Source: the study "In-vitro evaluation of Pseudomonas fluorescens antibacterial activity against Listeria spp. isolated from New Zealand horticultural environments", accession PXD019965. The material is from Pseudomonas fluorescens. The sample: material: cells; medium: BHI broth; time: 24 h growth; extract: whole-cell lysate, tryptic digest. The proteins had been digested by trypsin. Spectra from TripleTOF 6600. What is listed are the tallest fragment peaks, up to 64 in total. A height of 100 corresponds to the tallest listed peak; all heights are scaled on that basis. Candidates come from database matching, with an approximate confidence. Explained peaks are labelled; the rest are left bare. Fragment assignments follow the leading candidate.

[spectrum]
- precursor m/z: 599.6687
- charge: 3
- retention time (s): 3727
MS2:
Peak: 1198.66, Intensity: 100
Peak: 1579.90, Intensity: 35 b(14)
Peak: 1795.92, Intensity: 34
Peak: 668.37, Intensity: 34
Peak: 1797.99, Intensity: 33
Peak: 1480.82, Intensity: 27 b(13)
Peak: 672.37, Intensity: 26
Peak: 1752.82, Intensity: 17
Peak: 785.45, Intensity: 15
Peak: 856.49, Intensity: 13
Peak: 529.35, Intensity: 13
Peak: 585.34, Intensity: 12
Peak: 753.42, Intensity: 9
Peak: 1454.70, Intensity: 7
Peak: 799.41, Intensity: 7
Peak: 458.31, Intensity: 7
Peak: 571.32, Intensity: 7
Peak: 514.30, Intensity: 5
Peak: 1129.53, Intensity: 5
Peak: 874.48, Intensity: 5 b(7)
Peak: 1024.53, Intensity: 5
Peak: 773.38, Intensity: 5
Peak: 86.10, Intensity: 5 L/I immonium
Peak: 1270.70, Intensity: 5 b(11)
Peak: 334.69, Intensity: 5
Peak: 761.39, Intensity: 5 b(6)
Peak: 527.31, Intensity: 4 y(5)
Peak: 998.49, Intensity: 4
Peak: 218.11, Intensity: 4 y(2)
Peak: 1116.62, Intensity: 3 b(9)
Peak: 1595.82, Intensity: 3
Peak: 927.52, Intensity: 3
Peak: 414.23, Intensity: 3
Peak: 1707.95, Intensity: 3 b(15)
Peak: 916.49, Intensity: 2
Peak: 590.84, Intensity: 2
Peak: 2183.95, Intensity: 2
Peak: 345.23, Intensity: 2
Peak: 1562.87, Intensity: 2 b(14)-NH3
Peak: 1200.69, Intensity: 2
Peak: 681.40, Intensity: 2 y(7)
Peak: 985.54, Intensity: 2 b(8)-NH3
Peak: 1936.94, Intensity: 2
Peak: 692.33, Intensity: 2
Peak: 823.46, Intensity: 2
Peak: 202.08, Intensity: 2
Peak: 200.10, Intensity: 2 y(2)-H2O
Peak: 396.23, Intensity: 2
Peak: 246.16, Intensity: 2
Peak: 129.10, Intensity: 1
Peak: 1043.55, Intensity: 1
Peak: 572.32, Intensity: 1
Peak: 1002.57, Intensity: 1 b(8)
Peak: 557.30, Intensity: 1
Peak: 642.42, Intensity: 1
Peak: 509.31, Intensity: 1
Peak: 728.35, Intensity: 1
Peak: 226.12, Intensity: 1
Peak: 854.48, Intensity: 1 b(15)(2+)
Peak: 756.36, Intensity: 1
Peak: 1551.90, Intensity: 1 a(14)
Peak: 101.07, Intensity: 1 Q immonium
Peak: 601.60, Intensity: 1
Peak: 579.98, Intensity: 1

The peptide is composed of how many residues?
Peptide length = 16 residues.

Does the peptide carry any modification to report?
No.

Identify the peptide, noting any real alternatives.
  AIREQYLKNPGPLVQA (0.99)
Likely interfering peptide: NSSDGKALPQMPPLDAR (3+), giving 202.08 [b(2)], 246.16 [y(2)], 571.32 [y(5)], 668.37 [y(6)], 773.38 [b(8)], 799.41 [y(7)], 998.49 [b(10)], 1024.53 [y(9)], 1129.53 [b(11)], 1595.82 [y(15)]